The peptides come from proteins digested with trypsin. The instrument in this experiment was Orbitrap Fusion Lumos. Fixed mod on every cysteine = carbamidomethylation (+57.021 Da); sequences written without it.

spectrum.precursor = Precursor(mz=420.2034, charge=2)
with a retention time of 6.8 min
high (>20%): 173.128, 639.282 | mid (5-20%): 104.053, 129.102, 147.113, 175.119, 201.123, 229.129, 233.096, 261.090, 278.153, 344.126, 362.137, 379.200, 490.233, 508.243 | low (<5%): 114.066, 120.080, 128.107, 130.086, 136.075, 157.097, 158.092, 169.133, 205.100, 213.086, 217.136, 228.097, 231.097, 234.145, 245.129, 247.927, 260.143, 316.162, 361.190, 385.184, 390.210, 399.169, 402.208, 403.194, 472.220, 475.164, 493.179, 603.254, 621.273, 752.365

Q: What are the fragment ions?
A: 147.113 [y1]; 278.153 [y2]; 379.200 [y3]; 508.243 [y4]; 639.282 [y5]; 752.365 [y6]; 201.123 [b2]; 129.102 [y1-H2O]; 130.086 [y1-NH3]; 260.143 [y2-H2O]; 361.190 [y3-H2O]; 490.233 [y4-H2O]; 621.273 [y5-H2O]; 173.128 [a2]; 205.100 [int TM-CO]; 213.086 [int ET-H2O]; 231.097 [int ET]; 233.096 [int TM]; 261.090 [int ME]; 344.126 [int MET-H2O]; 362.137 [int MET]; 493.179 [int METM]; 104.053 [immonium M]

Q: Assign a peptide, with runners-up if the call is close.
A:
* SLMETMK (0.99)

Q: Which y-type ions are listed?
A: y1, y2, y3, y4, y5 and y6.